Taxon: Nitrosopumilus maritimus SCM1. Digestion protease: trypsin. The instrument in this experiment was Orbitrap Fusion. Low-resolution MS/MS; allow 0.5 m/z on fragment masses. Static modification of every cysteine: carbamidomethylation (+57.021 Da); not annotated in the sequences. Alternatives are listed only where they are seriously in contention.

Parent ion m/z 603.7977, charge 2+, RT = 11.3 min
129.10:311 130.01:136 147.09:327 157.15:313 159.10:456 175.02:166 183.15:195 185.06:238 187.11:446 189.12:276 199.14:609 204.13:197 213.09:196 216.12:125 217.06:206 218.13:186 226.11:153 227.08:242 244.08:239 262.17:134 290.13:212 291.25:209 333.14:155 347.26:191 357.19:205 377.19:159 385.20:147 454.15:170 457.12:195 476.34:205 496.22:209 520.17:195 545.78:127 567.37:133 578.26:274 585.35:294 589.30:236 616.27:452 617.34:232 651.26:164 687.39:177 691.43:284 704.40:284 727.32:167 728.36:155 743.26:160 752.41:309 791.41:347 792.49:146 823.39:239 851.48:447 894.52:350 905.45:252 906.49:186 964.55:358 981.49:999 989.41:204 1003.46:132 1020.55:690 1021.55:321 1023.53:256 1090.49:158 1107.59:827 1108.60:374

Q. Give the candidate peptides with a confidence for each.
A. VSDNSDLESIK
Certainty: almost certain

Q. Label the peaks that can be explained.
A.
147.09 → y1
347.26 → y3
476.34 → y4
589.30 → y5
704.40 → y6
791.41 → y7
905.45 → y8
1020.55 → y9
1107.59 → y10
187.11 → b2
129.10 → y1-H2O
687.39 → y6-NH3
1003.46 → y9-NH3
1090.49 → y10-NH3
159.10 → a2
792.49 → y7 M+1
906.49 → y8 M+1
1021.55 → y9 M+1
1108.60 → y10 M+1

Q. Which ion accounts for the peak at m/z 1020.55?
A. Identity of m/z 1020.55: y9 - the last 9 residues (DNSDLESIK), charge 1+.

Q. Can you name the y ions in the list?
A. y1, y3, y4, y5, y6, y7, y8, y9 and y10.